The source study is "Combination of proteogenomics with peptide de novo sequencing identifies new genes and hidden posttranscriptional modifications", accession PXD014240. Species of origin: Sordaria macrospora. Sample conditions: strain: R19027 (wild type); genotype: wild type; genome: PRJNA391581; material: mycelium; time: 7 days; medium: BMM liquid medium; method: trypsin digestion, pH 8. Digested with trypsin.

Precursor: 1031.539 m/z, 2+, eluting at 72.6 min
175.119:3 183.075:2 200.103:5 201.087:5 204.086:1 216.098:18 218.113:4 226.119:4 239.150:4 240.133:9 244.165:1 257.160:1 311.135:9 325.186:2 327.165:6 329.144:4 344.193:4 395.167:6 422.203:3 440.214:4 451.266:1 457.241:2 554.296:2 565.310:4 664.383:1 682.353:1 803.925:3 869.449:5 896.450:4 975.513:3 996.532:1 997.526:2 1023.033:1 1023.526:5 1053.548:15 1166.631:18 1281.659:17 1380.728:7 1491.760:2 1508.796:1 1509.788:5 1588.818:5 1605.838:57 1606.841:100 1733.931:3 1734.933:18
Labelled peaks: 175.119 -> y(1) +R, 451.266 -> y(3) +YL, 565.310 -> y(4) +N, 664.383 -> y(5) +V, 996.532 -> y(8) +QGF, 1053.548 -> y(9) +G, 1166.631 -> y(10) +I, 1281.659 -> y(11) +D, 1380.728 -> y(12) +V, 1508.796 -> y(13) +Q, 1605.838 -> y(14) +P, 1733.931 -> y(15) +K, 201.087 -> b(2) +(+42.01)-AS, 329.144 -> b(3) +Q, 457.241 -> b(4) +K, 554.296 -> b(5) +P, 682.353 -> b(6) +Q, 896.450 -> b(8) +VD, 1491.760 -> y(13)-17, 1588.818 -> y(14)-17, 183.075 -> b(2)-18, 311.135 -> b(3)-18, 440.214 -> b(4)-17, 1023.033 -> precursor-17^2, 216.098 -> internal SQ, 226.119 -> internal PQ, 257.160 -> internal QK, 325.186 -> internal PQV, 344.193 -> internal SQK, 1606.841 -> y(14) isotope
Sequence: (+42.01)-ASQKPQVDIGQGFVNYLR
Confidence in the match: 0.99
Formula: C92H144N26O28
Theoretical neutral mass: 2061.0643 Da
Intensity explained: 79%
Backbone bonds with an ion: 13 of 17
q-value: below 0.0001
Observed mass: 2061.063 Da
Residues the ladder does not order: A1-S2, Q11-F13, Y16-L17